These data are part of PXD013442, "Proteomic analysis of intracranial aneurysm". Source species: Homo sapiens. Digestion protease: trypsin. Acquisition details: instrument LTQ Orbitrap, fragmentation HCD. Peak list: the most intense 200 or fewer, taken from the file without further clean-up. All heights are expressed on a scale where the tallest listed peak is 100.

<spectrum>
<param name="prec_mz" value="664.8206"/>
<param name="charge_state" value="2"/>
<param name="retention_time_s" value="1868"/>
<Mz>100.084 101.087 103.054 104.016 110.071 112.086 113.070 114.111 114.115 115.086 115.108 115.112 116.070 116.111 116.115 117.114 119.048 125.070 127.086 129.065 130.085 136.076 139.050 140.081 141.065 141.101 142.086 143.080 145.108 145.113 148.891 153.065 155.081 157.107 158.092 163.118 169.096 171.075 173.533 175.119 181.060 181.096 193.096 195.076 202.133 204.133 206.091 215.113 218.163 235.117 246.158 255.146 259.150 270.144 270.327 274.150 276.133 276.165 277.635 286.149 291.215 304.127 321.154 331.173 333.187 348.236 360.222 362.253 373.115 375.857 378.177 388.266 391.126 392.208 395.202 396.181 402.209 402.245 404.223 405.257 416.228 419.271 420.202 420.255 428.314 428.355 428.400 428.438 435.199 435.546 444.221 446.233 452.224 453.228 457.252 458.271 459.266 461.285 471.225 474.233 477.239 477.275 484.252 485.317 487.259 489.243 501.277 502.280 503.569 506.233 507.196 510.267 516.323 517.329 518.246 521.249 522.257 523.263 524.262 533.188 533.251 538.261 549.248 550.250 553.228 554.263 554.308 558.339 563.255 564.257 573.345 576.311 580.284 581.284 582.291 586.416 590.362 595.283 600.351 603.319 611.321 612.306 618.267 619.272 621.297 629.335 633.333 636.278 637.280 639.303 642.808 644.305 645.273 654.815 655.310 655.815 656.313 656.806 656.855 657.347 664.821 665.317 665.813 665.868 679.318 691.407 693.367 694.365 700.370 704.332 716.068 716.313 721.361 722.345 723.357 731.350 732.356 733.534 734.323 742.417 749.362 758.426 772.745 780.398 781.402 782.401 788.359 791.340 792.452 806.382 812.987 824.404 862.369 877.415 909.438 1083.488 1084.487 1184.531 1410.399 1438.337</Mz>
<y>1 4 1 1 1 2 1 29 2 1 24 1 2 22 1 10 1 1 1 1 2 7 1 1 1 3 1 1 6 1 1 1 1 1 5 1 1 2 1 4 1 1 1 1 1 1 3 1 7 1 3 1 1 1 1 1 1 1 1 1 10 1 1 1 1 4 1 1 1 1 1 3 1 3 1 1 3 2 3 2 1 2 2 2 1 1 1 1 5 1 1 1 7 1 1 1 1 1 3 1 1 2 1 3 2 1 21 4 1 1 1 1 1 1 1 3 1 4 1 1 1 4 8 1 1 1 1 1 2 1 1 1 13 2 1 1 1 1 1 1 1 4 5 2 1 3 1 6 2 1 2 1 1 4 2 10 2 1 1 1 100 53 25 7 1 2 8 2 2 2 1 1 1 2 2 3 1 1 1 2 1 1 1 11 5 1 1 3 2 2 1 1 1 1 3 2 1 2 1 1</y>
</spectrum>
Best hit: [+144.1021]-TC[+71.0371]ESLGAGGYR - fairly high, 90%
Modified residues: an iTRAQ 4-plex tag on the N-terminus and propionamide on C2 | Elemental formula: C52[13C]3H89N16[15N]O19S | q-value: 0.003 | Precursor neutral mass: 1327.627 Da | Order not shown by the fragments: G9-Y10
Annotation: parent^2+ = 664.821, parent^2+ M+1 = 665.317, reporter = 114.111, parent^2+ M+2 = 665.813, reporter = 115.108, reporter = 116.111, y6 = 580.284, y8 = 780.398, reporter = 117.114, parent-18^2+ = 655.815, b3 = 549.248, y7 = 693.367, a1 = 218.163, y4 = 452.224, imm. Y = 136.076, b4 = 636.278, cleaved tag = 145.108, y1-17 = 158.092, y8 M+1 = 781.402, b4-18 = 618.267, y4-17 = 435.199, y5 = 523.263, y1 = 175.119, y9 = 909.438, a3 = 521.249, b5-18 = 731.350, a2 = 392.208, b1 = 246.158, y6 M+1 = 581.284, b6 = 806.382, b2 = 420.202, y10 = 1083.488, y6-17 = 563.255, y7 M+1 = 694.365, imm. R-17 = 112.086, parent-18^2+ M+1 = 656.313, reporter = 114.115, b4 M+1 = 637.280, b4-18 M+1 = 619.272, b5 = 749.362, reporter = 115.112, y3-17 = 378.177, internal-GA = 129.065, b3 M+1 = 550.250, y2-17 = 321.154, y10 M+1 = 1084.487, b5-18 M+1 = 732.356, y3 = 395.202, internal-C[+71.0371]ES = 391.126, y8 M+2 = 782.401, y5 M+1 = 524.262, b7 = 877.415, reporter = 116.115, internal-C[+71.0371]ES-18 = 373.115, y5-17 = 506.233, a3 M+1 = 522.257, y1-18 = 157.107, y6-17 M+1 = 564.257, y4 M+1 = 453.228, y6 M+2 = 582.291